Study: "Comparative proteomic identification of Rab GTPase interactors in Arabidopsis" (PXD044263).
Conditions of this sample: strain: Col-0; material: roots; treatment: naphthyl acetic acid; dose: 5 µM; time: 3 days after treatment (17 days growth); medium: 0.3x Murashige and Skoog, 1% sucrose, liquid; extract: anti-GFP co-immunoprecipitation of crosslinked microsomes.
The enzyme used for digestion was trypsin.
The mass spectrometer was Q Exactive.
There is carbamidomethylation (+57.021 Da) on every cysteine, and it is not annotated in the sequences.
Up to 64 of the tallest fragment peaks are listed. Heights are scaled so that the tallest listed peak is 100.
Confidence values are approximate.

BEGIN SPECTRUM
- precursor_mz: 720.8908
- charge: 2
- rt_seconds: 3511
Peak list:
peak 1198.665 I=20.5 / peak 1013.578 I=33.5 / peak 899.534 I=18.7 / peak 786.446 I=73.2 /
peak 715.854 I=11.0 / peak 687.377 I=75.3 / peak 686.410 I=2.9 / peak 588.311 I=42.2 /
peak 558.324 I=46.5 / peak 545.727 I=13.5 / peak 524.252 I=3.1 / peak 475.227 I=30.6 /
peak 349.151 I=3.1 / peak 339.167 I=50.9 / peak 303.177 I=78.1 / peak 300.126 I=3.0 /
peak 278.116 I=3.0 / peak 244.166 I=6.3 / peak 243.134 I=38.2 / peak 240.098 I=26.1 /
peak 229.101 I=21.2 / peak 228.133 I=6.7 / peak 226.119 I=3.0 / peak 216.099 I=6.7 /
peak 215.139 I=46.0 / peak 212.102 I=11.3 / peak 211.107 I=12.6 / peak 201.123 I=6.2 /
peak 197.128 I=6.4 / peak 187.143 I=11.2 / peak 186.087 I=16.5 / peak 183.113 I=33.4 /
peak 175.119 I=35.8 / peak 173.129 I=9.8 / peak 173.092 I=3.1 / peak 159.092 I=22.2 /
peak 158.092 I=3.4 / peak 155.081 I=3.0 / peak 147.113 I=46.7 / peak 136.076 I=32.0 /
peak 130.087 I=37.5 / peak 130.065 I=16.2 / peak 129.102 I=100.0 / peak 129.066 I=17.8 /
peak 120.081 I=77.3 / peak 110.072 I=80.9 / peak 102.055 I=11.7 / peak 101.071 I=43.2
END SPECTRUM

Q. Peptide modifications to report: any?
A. No.

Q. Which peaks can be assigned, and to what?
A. 175.12 y1 +R; 303.18 y3 +GA; 475.23 y5 +GD; 588.31 y6 +L; 687.38 y7 +V; 786.45 y8 +V; 899.53 y9 +L; 1013.58 y10 +N; 1198.67 y12 +GQ; 243.13 b2 +IE; 158.09 y1-17; 524.25 b5-18; 215.14 a2; 101.07 immonium Q; 102.06 immonium E

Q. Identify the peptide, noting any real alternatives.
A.
1. IEGQNLVVLGDGAR (0.99)

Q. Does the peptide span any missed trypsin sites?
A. None present.

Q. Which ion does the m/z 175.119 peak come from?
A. The peak at m/z 175.119 is the ion y1, which here means the last residue (R), charge 1+.